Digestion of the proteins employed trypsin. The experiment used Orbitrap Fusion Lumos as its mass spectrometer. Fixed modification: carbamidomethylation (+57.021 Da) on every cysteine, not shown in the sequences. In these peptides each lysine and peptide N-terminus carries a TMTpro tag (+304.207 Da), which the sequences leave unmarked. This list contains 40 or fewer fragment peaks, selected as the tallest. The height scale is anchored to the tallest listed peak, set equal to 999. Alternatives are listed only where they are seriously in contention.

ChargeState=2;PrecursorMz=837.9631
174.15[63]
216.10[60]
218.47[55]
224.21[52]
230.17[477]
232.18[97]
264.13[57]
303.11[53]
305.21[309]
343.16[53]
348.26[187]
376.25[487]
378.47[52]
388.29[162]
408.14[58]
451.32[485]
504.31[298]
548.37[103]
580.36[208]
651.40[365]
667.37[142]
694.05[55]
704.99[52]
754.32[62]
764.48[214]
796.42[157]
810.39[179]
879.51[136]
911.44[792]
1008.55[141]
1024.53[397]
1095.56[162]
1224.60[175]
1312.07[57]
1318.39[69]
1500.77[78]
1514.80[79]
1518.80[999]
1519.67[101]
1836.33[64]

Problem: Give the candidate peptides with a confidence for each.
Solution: AQYEDIAQ[Deamidated]K
How sure: confident

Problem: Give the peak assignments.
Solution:
ion	m/z
y1	451.32
y2	580.36
y3	651.40
y4	764.48
y5	879.51
y6	1008.55
b1	376.25
b2	504.31
b3	667.37
b4	796.42
b5	911.44
b6	1024.53
b7	1095.56
b8	1224.60
a1	348.26
int(YED)	408.14
intact tag	305.21